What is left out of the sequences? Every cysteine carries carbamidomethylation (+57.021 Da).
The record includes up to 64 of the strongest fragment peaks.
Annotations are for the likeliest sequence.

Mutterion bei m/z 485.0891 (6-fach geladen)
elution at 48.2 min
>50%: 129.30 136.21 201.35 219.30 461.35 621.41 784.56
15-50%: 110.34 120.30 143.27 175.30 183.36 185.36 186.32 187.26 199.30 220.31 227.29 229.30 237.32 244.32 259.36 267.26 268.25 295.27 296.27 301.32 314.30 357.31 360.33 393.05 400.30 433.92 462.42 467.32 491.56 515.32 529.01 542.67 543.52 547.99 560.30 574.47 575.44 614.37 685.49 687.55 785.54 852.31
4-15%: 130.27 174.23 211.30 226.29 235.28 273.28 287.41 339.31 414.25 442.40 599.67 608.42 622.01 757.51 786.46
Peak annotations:
- 136.21: imm. Y
- 175.30: y1
- 267.26: a2
- 295.27: b2
- 360.33: y3
- 393.05: y7 2+
- 461.35: y4
- 462.42: y4 13C
- 574.47: y5
- 575.44: y5 13C
- 599.67: y11 2+
- 614.37: y16 3+
- 687.55: y6
- 784.56: y7
- 785.54: y7 13C
- 852.31: y15 2+
Proposed peptide: YMPESMDIVHYVDKLDGKPLLTGKR - 99%
PTMs: none
Elemental formula: C130H209N33O38S2
Precursor error: +1.1 ppm
Share of listed intensity explained: 35%
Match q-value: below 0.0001
Neutral mass: 2904.491 Da
Order not shown by the fragments: Y1-M2, P3-V9, Y11-K14, L15-K18, G23-K24

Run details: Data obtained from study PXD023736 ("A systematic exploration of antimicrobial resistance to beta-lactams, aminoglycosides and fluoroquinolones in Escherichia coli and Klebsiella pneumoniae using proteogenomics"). Material from Escherichia coli was analysed. Sample conditions: material: cell pellet; medium: Mueller-Hinton II broth; time: overnight culture. The protein sample was treated with trypsin for digestion. Acquired on Orbitrap Fusion Lumos with HCD. Fragment masses are of low resolution, good to about 0.5 m/z.